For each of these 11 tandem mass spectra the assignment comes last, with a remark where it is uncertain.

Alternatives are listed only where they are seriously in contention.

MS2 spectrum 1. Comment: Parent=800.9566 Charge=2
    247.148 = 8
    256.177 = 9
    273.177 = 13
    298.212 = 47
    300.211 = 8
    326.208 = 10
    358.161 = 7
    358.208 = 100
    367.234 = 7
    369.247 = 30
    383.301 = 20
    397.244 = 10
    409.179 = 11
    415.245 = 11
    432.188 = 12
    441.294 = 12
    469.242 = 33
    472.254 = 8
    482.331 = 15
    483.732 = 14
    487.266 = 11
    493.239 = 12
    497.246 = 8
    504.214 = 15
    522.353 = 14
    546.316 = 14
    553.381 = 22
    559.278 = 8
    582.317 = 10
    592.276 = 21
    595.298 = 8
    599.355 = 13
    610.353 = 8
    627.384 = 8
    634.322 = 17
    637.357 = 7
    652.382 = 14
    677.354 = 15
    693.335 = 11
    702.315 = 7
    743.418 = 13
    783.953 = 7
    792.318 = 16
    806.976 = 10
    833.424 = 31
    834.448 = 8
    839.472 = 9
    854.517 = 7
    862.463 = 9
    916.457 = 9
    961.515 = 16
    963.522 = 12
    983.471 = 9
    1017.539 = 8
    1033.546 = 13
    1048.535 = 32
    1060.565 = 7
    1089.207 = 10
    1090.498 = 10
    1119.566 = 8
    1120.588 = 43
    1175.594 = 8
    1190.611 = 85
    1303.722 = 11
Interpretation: LALIAASQSFLQPGGK (90%)
Fragment matches: y_4 = 358.208, y_12 = 1190.611, b_3 = 298.212, y_5-NH3 = 469.242, y_10 = 1048.535, int ALIA = 369.247, b_6 = 553.381, y_9 = 961.515, b_5 = 482.331, y_6 = 599.355, y_13 = 1303.722, y_6-NH3 = 582.317, y_11 = 1119.566, y_9-H2O^2 = 472.254

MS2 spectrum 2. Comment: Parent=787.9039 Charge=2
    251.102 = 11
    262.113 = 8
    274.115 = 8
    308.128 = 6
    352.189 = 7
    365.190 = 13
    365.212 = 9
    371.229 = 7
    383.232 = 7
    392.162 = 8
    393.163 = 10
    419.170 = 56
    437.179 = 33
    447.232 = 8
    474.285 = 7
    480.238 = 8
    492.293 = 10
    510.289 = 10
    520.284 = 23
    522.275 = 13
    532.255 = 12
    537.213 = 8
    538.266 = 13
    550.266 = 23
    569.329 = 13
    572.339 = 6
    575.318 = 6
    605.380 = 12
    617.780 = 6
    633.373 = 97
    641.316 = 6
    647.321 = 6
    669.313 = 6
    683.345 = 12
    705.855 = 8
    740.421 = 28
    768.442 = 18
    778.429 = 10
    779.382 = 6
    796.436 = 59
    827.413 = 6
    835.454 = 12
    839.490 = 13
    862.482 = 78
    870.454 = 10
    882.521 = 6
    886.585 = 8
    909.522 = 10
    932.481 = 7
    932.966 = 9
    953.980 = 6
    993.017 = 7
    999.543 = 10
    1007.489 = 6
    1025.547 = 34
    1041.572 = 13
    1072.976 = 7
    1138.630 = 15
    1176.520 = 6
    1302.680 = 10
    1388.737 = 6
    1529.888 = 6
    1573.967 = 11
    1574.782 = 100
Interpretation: WSYLYPLATHIPN (80%)
Fragment matches: int PLATHI = 633.373, y_8 = 862.482, b_3-H2O = 419.170, y_9 = 1025.547, b_3 = 437.179, b_4 = 550.266, y_10 = 1138.630, a_4 = 522.275, b_4-H2O = 532.255, b_2 = 274.115, int PLAT = 383.232, prec-NH3^2 = 779.382, y_12 = 1388.737

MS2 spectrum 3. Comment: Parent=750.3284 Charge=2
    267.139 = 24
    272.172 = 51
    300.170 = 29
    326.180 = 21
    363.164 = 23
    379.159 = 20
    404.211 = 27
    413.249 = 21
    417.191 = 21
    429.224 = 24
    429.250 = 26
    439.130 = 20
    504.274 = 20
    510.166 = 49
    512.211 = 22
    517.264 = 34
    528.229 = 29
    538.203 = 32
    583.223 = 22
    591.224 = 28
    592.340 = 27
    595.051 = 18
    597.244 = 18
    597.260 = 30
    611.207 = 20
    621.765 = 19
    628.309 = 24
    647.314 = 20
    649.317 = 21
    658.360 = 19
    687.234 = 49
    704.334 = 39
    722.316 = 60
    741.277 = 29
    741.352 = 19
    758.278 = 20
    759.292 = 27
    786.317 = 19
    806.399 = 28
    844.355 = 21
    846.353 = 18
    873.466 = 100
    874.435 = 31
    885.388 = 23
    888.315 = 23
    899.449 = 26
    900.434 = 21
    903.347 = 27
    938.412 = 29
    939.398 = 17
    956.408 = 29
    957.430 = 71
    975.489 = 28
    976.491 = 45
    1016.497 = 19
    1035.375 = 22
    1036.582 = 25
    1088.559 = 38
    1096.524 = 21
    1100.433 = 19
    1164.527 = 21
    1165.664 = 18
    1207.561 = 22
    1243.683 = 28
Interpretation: VVTFC[Carbamidomethyl]DYAYNTF (75%)
Fragment matches: b_6 = 722.316, y_5-H2O = 597.260, b_8-H2O = 938.412, b_8 = 956.408, b_4-H2O = 429.250, y_2 = 267.139, b_7 = 885.388, y_3-H2O = 363.164, y_8-H2O = 1035.375

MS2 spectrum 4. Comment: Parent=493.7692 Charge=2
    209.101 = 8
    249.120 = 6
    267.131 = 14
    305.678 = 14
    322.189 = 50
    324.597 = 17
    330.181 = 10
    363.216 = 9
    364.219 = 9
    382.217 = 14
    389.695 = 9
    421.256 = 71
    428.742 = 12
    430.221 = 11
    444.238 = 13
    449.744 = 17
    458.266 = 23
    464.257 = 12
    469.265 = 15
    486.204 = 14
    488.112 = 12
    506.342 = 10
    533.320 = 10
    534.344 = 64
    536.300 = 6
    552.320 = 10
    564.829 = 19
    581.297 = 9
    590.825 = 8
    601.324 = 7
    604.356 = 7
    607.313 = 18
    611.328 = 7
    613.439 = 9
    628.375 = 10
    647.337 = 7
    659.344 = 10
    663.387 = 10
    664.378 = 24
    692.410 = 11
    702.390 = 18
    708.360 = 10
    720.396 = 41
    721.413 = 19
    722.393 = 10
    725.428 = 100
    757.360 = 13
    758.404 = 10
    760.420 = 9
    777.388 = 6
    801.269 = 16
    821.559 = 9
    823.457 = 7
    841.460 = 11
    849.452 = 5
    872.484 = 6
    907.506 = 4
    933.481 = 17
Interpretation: AHLVIEGTF (98%)
Fragment matches: b_4 = 421.256, b_5 = 534.344, b_3 = 322.189, b_7 = 720.396, b_7-H2O = 702.390, y_2 = 267.131, a_7 = 692.410, a_5 = 506.342, b_6 = 663.387, y_7-H2O = 760.420, b_2 = 209.101, y_6-H2O = 647.337, y_2-H2O = 249.120

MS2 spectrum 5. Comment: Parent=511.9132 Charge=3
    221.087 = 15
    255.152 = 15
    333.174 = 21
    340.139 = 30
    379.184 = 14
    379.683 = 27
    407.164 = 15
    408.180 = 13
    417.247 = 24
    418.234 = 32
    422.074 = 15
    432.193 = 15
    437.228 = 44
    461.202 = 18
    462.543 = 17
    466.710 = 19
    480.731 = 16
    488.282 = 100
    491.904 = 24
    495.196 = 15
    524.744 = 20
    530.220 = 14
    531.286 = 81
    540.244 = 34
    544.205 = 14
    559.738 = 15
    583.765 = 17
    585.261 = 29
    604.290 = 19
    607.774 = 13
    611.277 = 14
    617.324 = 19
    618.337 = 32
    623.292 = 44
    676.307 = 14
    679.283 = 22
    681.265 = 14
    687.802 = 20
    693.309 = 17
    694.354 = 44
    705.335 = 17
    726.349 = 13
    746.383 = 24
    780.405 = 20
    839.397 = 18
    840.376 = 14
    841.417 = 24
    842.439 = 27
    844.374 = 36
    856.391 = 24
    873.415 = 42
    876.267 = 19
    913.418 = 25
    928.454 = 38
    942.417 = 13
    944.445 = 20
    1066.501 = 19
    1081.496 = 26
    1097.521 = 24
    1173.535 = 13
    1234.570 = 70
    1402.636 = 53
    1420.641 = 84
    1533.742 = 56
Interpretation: not identified

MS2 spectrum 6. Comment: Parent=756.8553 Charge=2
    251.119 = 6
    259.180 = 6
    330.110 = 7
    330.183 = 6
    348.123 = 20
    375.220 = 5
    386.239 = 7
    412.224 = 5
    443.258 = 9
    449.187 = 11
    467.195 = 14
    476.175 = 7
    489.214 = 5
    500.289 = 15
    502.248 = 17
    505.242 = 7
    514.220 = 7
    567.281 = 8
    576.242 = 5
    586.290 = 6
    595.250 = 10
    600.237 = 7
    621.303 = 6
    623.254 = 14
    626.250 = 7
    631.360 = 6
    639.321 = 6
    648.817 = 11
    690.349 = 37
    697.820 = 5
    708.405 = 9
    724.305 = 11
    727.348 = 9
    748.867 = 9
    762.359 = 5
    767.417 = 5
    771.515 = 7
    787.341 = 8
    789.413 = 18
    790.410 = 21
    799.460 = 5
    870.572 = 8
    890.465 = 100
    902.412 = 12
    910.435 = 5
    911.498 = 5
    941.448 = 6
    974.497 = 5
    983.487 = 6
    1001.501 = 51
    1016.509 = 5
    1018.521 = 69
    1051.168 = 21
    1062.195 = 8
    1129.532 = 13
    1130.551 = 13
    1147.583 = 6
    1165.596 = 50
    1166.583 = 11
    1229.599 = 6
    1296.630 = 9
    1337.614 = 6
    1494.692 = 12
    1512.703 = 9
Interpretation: TDMFQTVD[Dehydrated]LFEGK (45%); alternatively TDMFQTVDLFE[Dehydrated]GK (40%)
Fragment matches (best match): y_8 = 890.465, y_9 = 1018.521, y_9-NH3 = 1001.501, y_10 = 1165.596, y_6 = 690.349, b_3 = 348.123, y_7 = 789.413, b_5 = 623.254, b_6 = 724.305, y_11^2 = 648.817, y_11 = 1296.630, prec = 1512.703, b_3-H2O = 330.110, y_10-H2O = 1147.583, y_12-NH3^2 = 697.820

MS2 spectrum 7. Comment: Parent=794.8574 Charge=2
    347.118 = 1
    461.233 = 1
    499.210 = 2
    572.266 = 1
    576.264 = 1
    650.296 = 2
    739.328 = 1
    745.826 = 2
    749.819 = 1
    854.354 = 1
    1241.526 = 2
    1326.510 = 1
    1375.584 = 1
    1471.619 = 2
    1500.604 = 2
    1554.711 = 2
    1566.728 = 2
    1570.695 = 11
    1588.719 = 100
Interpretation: VNKDDEEFIESNK and a sodium ion in place of a proton (+21.982 Da), position not fixed by the fragments (40%)
Fragment matches: prec = 1588.719, b_10 = 1241.526, y_4 = 499.210, y_12-H2O = 1471.619, y_11 = 1375.584, b_5 = 572.266

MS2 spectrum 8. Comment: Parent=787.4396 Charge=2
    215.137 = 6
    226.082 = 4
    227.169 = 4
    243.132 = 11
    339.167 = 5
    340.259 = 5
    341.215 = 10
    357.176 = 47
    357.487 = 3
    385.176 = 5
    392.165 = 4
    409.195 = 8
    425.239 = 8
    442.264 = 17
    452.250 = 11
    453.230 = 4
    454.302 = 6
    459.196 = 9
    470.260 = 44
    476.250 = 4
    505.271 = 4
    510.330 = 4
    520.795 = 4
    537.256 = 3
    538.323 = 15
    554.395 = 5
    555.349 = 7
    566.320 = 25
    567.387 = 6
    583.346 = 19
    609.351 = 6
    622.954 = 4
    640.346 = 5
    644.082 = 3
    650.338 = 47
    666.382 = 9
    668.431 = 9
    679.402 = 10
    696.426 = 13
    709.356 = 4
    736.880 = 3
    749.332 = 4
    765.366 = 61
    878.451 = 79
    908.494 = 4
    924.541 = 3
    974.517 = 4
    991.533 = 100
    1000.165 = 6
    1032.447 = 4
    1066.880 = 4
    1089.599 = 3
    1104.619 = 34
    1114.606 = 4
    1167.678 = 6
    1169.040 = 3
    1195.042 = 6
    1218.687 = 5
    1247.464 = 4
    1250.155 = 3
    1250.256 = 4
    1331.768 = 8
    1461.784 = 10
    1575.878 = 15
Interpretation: LENLLLLDLQHN[Ammonia-loss]R (70%)
Fragment matches: y_8 = 991.533, y_7 = 878.451, y_6 = 765.366, y_5 = 650.338, b_3 = 357.176, b_4 = 470.260, y_9 = 1104.619, b_5-NH3 = 566.320, b_5 = 583.346, a_4 = 442.264, b_6 = 696.426, b_2 = 243.132, b_4-H2O = 452.250, b_6-NH3 = 679.402, a_6 = 668.431, y_11^2 = 666.382, y_3 = 409.195, a_5 = 555.349, y_10^2 = 609.351, int NLLL = 454.302, a_2 = 215.137, b_3-H2O = 339.167, int LLL = 340.259, y_3-NH3 = 392.165, b_4-NH3 = 453.230, y_8-NH3 = 974.517, b_8 = 924.541, y_4 = 537.256

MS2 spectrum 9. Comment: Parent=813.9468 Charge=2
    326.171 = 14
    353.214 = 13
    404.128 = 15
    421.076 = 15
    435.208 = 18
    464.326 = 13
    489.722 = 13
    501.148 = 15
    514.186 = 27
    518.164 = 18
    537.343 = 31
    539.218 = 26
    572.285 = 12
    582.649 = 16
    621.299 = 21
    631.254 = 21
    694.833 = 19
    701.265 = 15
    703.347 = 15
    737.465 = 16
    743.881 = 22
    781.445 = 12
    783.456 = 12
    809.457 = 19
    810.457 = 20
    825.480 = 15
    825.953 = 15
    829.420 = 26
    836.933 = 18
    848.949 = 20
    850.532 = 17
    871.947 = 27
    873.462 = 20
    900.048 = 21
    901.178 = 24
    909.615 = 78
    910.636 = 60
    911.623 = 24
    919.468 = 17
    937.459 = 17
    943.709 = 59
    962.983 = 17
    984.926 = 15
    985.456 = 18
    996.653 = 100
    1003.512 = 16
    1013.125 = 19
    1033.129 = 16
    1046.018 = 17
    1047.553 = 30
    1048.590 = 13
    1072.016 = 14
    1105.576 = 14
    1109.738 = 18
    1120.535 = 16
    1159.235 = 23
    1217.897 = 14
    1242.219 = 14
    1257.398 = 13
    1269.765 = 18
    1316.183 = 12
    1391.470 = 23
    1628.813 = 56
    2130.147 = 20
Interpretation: NAGN[Deamidated]C[Carbamidomethyl]LSPAVIVGLLK (50%); alternatively N[Deamidated]AGNC[Carbamidomethyl]LSPAVIVGLLK (30%)
Fragment matches (best match): y_10 = 996.653, y_9 = 909.615, int PAVIVG = 537.343, b_6 = 631.254, b_10 = 985.456, y_12 = 1269.765, y_11 = 1109.738, b_5 = 518.164, int AGN[Deamidated]C[Carbamidomethyl] = 404.128, b_7-NH3 = 701.265, b_5-NH3 = 501.148

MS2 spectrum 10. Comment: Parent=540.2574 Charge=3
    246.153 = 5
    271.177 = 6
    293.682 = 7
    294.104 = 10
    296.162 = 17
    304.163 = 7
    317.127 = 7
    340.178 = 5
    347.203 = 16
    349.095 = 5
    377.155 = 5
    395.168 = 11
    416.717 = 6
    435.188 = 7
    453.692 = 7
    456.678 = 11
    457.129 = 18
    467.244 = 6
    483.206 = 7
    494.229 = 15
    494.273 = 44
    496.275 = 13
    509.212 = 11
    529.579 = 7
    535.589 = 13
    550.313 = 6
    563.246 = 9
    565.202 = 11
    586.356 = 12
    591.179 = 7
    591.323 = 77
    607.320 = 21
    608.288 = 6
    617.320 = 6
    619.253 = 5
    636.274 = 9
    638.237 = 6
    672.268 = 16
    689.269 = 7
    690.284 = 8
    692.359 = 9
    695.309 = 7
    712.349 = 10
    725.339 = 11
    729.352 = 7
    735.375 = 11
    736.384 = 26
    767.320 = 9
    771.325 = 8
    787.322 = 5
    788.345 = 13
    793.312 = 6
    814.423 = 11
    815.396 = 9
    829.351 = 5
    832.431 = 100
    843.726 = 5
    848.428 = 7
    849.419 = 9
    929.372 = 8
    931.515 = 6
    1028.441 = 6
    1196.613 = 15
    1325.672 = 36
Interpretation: not identified

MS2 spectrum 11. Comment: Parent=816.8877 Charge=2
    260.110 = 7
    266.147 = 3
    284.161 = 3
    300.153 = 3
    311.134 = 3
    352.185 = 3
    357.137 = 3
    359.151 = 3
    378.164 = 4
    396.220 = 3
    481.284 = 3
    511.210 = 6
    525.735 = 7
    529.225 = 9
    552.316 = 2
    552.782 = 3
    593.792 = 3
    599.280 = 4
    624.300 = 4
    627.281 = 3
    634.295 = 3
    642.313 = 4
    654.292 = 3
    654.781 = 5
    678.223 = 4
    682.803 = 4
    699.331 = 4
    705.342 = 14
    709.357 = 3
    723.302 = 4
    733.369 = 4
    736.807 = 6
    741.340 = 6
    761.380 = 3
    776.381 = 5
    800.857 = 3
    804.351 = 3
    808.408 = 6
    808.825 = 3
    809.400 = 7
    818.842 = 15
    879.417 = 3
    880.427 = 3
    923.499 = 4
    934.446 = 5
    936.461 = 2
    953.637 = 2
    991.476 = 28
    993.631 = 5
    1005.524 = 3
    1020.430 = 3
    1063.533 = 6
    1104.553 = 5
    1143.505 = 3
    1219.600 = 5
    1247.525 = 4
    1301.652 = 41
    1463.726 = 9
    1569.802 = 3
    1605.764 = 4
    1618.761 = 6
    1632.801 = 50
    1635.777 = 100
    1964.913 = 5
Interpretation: EAQQ[Deamidated]ALGSAAADATEAK (80%); alternatively EAQ[Deamidated]QALGSAAADATEAK (5%)
Fragment matches (best match): y_11 = 991.476, y_7 = 705.342, b_5 = 529.225, b_5-H2O = 511.210, y_8 = 776.381, y_12 = 1104.553, y_10 = 934.446, b_6 = 642.313, b_6-H2O = 624.300, b_7 = 699.331, b_3-H2O = 311.134, y_6 = 634.295, y_12^2 = 552.782

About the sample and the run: This sample is of Homo sapiens origin. Cleaved with trypsin. Instrument used: timsTOF Pro. These are deconvoluted peaks, so an ion of higher charge, the precursor included, can appear at its 1+ m/z.